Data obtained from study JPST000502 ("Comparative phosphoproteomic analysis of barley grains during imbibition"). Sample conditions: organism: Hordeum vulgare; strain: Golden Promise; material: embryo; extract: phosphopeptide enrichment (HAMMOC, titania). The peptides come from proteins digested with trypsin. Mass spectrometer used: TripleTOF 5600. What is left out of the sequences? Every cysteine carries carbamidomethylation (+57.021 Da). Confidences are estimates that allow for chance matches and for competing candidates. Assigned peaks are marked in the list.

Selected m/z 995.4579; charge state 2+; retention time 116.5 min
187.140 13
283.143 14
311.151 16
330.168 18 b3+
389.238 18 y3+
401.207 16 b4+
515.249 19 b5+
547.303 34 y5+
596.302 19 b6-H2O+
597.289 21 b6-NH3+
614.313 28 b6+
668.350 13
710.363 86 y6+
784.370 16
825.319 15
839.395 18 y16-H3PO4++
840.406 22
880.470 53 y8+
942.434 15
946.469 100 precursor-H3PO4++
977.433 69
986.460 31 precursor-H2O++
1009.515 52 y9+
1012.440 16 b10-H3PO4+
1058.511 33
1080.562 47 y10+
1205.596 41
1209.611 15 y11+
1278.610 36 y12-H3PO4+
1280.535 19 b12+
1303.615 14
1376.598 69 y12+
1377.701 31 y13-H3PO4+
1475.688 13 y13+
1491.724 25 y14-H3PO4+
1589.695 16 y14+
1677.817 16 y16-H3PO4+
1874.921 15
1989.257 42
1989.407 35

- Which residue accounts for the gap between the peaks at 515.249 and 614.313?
  The step is 99.064; valine (V) has residue mass 99.068 and matches it.

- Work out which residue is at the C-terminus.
  K (lysine).

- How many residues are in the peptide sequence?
  Peptide length = 18 residues.

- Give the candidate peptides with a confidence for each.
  {"TIDANVS[Phospho]EAEGIYSALEK": "99%"}

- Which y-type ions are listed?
  y3, y5, y6, y8, y9, y10, y11, y12, y13 and y14.